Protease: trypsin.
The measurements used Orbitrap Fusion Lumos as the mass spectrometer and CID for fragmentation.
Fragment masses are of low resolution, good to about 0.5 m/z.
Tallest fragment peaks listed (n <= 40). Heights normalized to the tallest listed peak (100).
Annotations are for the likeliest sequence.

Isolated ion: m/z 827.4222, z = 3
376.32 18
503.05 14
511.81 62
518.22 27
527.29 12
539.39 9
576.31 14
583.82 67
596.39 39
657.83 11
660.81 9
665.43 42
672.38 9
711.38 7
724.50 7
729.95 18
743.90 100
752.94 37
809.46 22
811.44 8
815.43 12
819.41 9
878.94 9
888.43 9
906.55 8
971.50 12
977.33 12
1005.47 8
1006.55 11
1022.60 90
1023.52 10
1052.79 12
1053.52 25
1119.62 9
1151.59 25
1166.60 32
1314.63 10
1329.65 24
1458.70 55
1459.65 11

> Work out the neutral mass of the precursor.
The value is 2479.245 Da, the product of (m/z − 1.00728) and 3.

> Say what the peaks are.
376.32 y1, 511.81 y7++, 527.29 b7++, 539.39 y2, 576.31 y8++, 583.82 b8++, 596.39 y3, 657.83 y9++, 665.43 b9++, 672.38 b4, 724.50 y4, 729.95 b10++, 811.44 y5, 819.41 b5, 878.94 b13++, 888.43 b6-H2O, 906.55 b6, 971.50 b15++, 1005.47 y7-NH3, 1022.60 y7, 1023.52 y7 iso1, 1053.52 b7, 1151.59 y8, 1166.60 b8, 1314.63 y9, 1329.65 b9, 1458.70 b10, 1459.65 b10 iso1

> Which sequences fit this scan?
[+229.1629]-ENQAFSFLYEPNSQGYK[+229.1629]
Estimated confidence: 99%

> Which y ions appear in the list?
y1, y2, y3, y4, y5, y7, y8 and y9.